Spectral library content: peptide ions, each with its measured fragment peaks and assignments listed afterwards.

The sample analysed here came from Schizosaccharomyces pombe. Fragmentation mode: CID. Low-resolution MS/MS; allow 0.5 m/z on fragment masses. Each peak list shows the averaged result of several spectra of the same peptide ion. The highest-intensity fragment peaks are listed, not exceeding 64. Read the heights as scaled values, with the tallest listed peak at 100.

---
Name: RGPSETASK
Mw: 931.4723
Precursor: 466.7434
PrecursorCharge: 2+
mz_array: [457.7,449.1,699.3,786.4,458.3,527.3,413.8,406.4,448.3,787.4,700.4,671.4,768.4,804.4,234.2,628.3,281.1,776.5,348.0,216.3,655.4,392.8,393.9,528.3,716.3,444.7,769.3,499.5,431.3,199.2,305.3,610.4,452.0,758.4,282.9,440.2,147.1,450.0,420.9,672.4,437.3,398.2,440.7,341.4,407.3,805.4,435.2,436.1,338.1,455.4,717.3,217.2,509.4,421.9,443.3,873.6,388.3,287.4,296.8,351.5,682.3,756.3,777.4,629.3]
intensity_array: [100,61,61,54,54,48,44,39,20,20,19,18,18,18,17,17,15,12,12,12,11,11,11,10,10,9,9,9,9,8,8,8,8,7,7,7,7,7,7,7,6,6,6,6,6,6,6,6,5,5,5,5,4,4,4,4,4,4,4,4,4,4,4,4]
ion: ["prec-H2O++",null,"b7","b8",null,"b5",null,"y4",null,"b8 iso1","b7 iso1","a7","b8-H2O",null,"y2","b6",null,"y8",null,null,null,null,null,"b5 iso1",null,null,"b8-H2O iso1",null,null,null,"y3","b6-H2O",null,null,null,null,"y1",null,null,null,null,"b4",null,null,"y4 iso1",null,null,null,null,null,null,null,"b5-H2O",null,null,null,"y4-H2O",null,null,null,"b7-NH3",null,"y8 iso1","b6 iso1"]
Assignment confidence: 99%

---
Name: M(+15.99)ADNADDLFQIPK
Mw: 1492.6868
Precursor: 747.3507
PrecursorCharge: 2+
mz_array: [1250.5,1233.4,975.5,738.3,632.5,724.8,244.2,1160.5,1137.5,729.2,1251.6,860.4,1232.6,732.6,1275.6,357.2,735.0,923.1,730.1,715.3,707.4,1046.5,1161.7,519.2,485.3,1234.8,1120.6,448.5,660.0,738.9,634.1,862.3,1048.5,845.2,976.5,502.1,616.7,861.2,717.9,252.2,1276.9,334.1,875.5,1138.4,1103.1,863.3,316.1,226.0,694.9,1009.4,720.4,823.2,673.4,556.2,467.5,1075.2,665.8,1216.4,1215.3,1186.3,941.0,339.3,991.2,245.2]
intensity_array: [100,51,48,45,35,33,33,33,32,29,28,27,26,25,22,22,21,21,21,20,19,19,19,18,17,15,15,15,15,15,15,14,14,13,13,13,12,12,11,10,10,10,9,9,9,9,9,9,9,9,8,8,8,8,7,7,7,7,7,6,6,6,6,5]
ion: ["b11",null,"y8","prec-H2O++","y5",null,"y2","y10","b10",null,"b11 iso1","y7","b11-H2O",null,"y11","y3",null,null,null,null,null,"y9","y10 iso1","b5","y4",null,null,null,null,null,"b6","b8",null,"b8-NH3","y8 iso1","b5-NH3",null,null,null,null,null,"b3",null,"b10 iso1",null,"b8 iso1","b3-H2O",null,null,"b9",null,null,null,null,null,null,null,null,null,null,null,"y3-H2O",null,null]
Assignment confidence: 99%

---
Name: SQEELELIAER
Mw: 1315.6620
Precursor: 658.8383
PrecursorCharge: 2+
mz_array: [375.3,942.4,1101.5,730.4,488.3,601.4,650.0,649.2,843.5,829.4,641.2,1013.4,972.5,640.4,623.0,632.3,304.2,716.3,587.3,924.3,606.4,646.1,811.3,1142.4,647.7,553.4,636.5,623.8,569.3,698.3,943.4,925.5,1102.6,637.6,605.1,627.4,701.8,216.1,642.0,440.1,474.2,650.6,634.2,1083.5,345.2,613.3,859.5,570.3,619.4,456.3,525.1,616.3,644.5,873.7,893.2,611.6,617.4,776.4,812.3,830.4,635.5,589.6,357.3,731.4]
intensity_array: [100,80,79,58,55,53,42,41,39,36,36,33,31,29,26,25,22,21,20,18,17,17,17,17,15,14,14,14,13,13,13,12,11,11,11,10,10,9,9,9,9,8,8,8,8,8,8,7,7,7,7,7,7,7,7,7,7,7,7,6,6,6,6,6]
ion: ["y3","b8","y9","y6","y4","y5","prec-H2O++",null,"y7","b7",null,"b9","y8",null,null,null,"y2","b6","b5",null,"y10-H2O++",null,"b7-H2O",null,null,null,null,null,"b5-H2O","b6-H2O","b8 iso1",null,"y9 iso1",null,null,null,null,"b2",null,null,"b4",null,null,"y9-H2O","b3",null,null,null,null,"b4-H2O",null,null,null,null,null,null,null,null,null,"b7 iso1",null,null,null,"y6 iso1"]
Assignment confidence: 99%

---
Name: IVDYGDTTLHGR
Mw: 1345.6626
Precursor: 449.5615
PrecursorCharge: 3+
mz_array: [567.9,510.2,617.5,568.8,185.1,213.1,429.0,440.9,559.0,510.9,433.1,342.7,440.2,328.2,528.4,431.1,437.6,432.4,369.2]
intensity_array: [100,8,8,6,5,5,5,4,4,3,2,2,2,2,1,1,1,1,1]
ion: ["y10++","y9++","y11++",null,null,"b2","y8++",null,null,null,null,null,null,null,null,null,null,null,null]
Assignment confidence: 99%